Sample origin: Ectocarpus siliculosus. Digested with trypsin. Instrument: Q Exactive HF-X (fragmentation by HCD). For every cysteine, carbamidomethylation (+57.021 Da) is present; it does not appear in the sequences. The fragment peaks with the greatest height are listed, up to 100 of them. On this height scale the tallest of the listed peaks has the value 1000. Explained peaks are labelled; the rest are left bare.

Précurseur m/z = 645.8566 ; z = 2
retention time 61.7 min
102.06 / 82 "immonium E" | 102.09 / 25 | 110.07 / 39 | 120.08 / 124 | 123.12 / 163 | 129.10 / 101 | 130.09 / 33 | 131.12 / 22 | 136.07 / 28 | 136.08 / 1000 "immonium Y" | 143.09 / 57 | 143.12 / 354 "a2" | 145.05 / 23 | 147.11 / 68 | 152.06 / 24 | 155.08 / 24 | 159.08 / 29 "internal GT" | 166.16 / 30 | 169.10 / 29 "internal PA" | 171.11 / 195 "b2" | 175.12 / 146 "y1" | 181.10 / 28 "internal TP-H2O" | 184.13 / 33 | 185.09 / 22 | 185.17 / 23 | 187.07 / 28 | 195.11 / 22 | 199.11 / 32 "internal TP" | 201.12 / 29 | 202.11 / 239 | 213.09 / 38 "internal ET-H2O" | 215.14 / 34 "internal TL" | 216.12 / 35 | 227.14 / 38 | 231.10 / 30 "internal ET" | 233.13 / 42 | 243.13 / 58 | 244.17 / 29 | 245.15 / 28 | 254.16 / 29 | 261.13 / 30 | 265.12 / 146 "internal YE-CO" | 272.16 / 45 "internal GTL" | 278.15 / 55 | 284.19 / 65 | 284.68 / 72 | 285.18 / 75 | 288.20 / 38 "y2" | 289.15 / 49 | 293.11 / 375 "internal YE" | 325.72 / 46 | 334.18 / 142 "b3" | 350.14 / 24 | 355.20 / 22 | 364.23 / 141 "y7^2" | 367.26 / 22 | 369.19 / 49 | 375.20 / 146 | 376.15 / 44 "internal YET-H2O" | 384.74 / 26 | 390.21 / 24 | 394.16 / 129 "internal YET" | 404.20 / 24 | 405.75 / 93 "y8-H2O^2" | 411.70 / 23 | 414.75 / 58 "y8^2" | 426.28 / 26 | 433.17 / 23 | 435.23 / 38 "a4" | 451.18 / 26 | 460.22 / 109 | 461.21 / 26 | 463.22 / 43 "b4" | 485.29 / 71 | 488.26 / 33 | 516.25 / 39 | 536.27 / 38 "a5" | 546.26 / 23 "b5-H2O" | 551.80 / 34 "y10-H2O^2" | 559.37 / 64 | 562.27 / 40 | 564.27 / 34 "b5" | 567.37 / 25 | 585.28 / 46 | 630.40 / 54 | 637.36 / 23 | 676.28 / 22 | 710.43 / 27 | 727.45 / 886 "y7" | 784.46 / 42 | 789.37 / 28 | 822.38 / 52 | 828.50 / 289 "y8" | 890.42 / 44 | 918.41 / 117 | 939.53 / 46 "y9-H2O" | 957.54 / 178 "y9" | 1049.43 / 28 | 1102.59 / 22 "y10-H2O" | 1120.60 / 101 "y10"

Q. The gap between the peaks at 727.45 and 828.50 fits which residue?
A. Observed 101.05, residue mass 101.05, matched to threonine (T).

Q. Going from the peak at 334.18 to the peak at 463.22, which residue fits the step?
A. Delta = 129.04; match: glutamate (E) (residue mass 129.04).

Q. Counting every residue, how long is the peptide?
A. Number of residues: 12.

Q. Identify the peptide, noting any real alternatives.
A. GIYETPAGTLLR
Confidence: 99%

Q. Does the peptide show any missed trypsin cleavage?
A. There are none.

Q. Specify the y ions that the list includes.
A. y1, y2, y7, y8, y9 and y10.

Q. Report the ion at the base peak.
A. The ion immonium Y accounts for m/z 136.08: the immonium ion of tyrosine.